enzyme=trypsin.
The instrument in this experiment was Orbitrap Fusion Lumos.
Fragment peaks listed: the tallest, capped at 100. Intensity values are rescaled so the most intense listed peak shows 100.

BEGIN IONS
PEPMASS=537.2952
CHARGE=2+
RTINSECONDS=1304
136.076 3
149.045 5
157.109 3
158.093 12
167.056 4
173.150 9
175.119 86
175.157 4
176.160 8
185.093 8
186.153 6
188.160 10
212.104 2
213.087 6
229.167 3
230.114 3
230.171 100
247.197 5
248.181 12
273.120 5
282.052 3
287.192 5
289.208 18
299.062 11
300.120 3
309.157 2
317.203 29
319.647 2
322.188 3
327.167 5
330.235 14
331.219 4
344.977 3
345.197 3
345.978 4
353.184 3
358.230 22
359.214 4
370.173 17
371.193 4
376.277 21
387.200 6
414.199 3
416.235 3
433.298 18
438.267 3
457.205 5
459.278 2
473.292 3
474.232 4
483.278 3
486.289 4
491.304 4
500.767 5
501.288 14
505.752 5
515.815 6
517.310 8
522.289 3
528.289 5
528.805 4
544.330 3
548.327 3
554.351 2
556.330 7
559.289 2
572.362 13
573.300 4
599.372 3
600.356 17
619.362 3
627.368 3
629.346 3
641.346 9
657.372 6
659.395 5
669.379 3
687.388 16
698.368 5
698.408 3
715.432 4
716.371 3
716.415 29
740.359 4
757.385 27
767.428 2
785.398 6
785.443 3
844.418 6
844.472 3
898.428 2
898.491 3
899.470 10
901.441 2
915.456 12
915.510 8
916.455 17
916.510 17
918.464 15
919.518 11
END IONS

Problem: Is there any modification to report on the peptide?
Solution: Yes, specifically a TMT 6/10/11-plex tag on the N-terminus.

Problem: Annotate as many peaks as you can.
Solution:
| m/z | ion |
|---|---|
| 230.171 | intact tag |
| 175.119 | y1 |
| 317.203 | b1 |
| 757.385 | y7 |
| 289.208 | a1 |
| 600.356 | b4 |
| 370.173 | y3-17 |
| 687.388 | b5 |
| 501.288 | b3 |
| 572.362 | a4 |
| 158.093 | y1-17 |
| 899.470 | b7 |
| 387.200 | y3 |
| 457.205 | y4-17 |
| 273.120 | y2-17 |
| 659.395 | a5 |
| 528.289 | precursor-18(2+) |
| 371.193 | internal-PSVS |
| 573.300 | y5 |
| 474.232 | y4 |
| 740.359 | y7-17 |
| 669.379 | b5-18 |
| 473.292 | a3 |
| 157.109 | y1-18 |
| 300.120 | internal-SPD |
| 483.278 | b3-18 |

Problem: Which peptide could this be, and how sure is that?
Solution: [TMT6plex]-SPSVSPDR - 98%

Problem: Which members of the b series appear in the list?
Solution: b1, b3, b4, b5 and b7.